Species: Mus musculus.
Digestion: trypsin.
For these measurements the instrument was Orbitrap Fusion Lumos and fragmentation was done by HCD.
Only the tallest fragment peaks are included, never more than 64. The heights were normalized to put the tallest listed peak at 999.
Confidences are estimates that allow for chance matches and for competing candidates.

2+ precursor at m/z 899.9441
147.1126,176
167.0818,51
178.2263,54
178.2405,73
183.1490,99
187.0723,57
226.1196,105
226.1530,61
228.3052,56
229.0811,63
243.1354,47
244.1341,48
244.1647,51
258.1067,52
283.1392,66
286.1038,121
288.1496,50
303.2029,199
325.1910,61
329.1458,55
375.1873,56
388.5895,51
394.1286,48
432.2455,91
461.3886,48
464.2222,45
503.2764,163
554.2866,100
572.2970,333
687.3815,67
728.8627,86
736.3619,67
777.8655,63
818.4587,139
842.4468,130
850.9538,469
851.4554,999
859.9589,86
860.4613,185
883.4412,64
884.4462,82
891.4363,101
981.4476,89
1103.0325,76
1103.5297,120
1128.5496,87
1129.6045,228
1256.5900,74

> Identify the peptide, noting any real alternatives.
RMSKS(+79.97)PVDSSVLEGVK
Probability: 0.99

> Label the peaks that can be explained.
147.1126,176 y(1)
167.0818,51 unassigned
178.2263,54 unassigned
178.2405,73 unassigned
183.1490,99 unassigned
187.0723,57 unassigned
226.1196,105 unassigned
226.1530,61 unassigned
228.3052,56 unassigned
229.0811,63 unassigned
243.1354,47 unassigned
244.1341,48 unassigned
244.1647,51 unassigned
258.1067,52 unassigned
283.1392,66 unassigned
286.1038,121 unassigned
288.1496,50 b(2)
303.2029,199 y(3)
325.1910,61 unassigned
329.1458,55 unassigned
375.1873,56 unassigned
388.5895,51 unassigned
394.1286,48 unassigned
432.2455,91 y(4)
461.3886,48 unassigned
464.2222,45 unassigned
503.2764,163 b(4)
554.2866,100 unassigned
572.2970,333 b(5)-98
687.3815,67 unassigned
728.8627,86 unassigned
736.3619,67 unassigned
777.8655,63 unassigned
818.4587,139 y(8)
842.4468,130 unassigned
850.9538,469 precursor-98^2+
851.4554,999 unassigned
859.9589,86 unassigned
860.4613,185 unassigned
883.4412,64 b(8)-98
884.4462,82 unassigned
891.4363,101 precursor-17^2+
981.4476,89 unassigned
1103.0325,76 unassigned
1103.5297,120 unassigned
1128.5496,87 unassigned
1129.6045,228 y(11)
1256.5900,74 unassigned

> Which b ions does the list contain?
b2 and b4.

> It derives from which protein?
PEX5-related protein (Pex5l, Q8C437), residues 384 to 399.

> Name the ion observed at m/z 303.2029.
The peak at m/z 303.2029 belongs to y(3), i.e. the last 3 residues (GVK), charge 1+.